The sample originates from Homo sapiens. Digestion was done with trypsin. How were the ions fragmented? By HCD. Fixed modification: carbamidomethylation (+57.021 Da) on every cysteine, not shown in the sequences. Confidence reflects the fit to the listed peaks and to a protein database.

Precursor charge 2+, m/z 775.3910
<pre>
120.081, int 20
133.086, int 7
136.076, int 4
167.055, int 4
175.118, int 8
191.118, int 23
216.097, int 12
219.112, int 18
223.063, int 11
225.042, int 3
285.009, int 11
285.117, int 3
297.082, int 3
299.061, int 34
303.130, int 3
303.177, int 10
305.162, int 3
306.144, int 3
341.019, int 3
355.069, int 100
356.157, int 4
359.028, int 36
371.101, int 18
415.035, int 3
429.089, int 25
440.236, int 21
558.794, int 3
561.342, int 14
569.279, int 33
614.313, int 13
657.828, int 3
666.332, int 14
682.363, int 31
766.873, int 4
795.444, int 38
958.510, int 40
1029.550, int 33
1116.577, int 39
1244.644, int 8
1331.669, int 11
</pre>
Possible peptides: {"AFSQSAYLIEHQR": "very high"}
Molecular formula: C69H104N20O21; Calculated monoisotopic mass: 1548.7685 Da; Precursor mass error: -0.7 ppm; Matched intensity: 59%; Neutral mass: 1548.767 Da; Order not fixed by the main ion series: A1-F2
Interpreted peaks:
<pre>
120.081, int 20 (imm(F))
133.086, int 7 (unknown)
136.076, int 4 (imm(Y))
167.055, int 4 (unknown)
175.118, int 8 (y1)
191.118, int 23 (a2)
216.097, int 12 (SQ internal)
219.112, int 18 (b2)
223.063, int 11 (unknown)
225.042, int 3 (unknown)
285.009, int 11 (unknown)
285.117, int 3 (SQS-H2O internal)
297.082, int 3 (unknown)
299.061, int 34 (unknown)
303.130, int 3 (SQS internal)
303.177, int 10 (y2)
305.162, int 3 (unknown)
306.144, int 3 (b3)
341.019, int 3 (unknown)
355.069, int 100 (unknown)
356.157, int 4 (unknown)
359.028, int 36 (unknown)
371.101, int 18 (unknown)
415.035, int 3 (unknown)
429.089, int 25 (unknown)
440.236, int 21 (y3)
558.794, int 3 (y9(2+))
561.342, int 14 (unknown)
569.279, int 33 (y4)
614.313, int 13 (y10-NH3(2+))
657.828, int 3 (y11-NH3(2+))
666.332, int 14 (y11(2+))
682.363, int 31 (y5)
766.873, int 4 (prec-NH3(2+))
795.444, int 38 (y6)
958.510, int 40 (y7)
1029.550, int 33 (y8)
1116.577, int 39 (y9)
1244.644, int 8 (y10)
1331.669, int 11 (y11)
</pre>